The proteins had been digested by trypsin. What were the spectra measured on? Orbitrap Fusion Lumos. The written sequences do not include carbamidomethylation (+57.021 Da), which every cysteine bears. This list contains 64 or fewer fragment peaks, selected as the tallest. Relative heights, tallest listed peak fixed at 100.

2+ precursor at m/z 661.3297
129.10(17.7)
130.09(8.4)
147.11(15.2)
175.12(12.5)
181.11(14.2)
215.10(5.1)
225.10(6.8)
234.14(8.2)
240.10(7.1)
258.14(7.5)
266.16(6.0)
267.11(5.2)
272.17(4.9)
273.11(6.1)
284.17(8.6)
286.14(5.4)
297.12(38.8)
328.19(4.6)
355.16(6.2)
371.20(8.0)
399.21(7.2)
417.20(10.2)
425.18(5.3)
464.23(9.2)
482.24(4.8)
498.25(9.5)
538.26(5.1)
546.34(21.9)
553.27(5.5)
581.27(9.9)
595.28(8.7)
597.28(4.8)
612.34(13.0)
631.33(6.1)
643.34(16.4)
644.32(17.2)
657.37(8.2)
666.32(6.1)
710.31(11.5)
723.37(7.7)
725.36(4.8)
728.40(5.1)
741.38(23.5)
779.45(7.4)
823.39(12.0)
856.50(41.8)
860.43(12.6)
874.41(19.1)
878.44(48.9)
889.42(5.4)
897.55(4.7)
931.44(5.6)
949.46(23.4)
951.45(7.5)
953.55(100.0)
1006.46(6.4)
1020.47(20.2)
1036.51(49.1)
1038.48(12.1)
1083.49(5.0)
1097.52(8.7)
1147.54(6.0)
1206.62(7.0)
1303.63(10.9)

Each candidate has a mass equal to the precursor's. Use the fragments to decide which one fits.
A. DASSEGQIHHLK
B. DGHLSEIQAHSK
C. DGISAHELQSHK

Candidate C.

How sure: secure, 99%
Peak assignments:
| m/z | ion |
|---|---|
| 1036.51 | y9 |
| 878.44 | y7 |
| 741.38 | y6 |
| 1020.47 | b10-H2O |
| 129.10 | y1-H2O |
| 147.11 | y1 |
| 612.34 | y5 |
| 860.43 | y7-H2O |
| 1038.48 | b10 |
| 823.39 | b8 |
| 710.31 | b7 |
| 581.27 | b6 |
| 284.17 | y2 |
| 130.09 | y1-NH3 |
| 371.20 | y3 |
| 723.37 | y6-H2O |
| 258.14 | a3 |
| 951.45 | b9 |
| 1206.62 | y11 |
| 355.16 | b4-H2O |
| 266.16 | y2-H2O |
| 553.27 | a6 |
| 286.14 | b3 |
| 425.18 | internal-SAHE |
| 482.24 | y4-NH3 |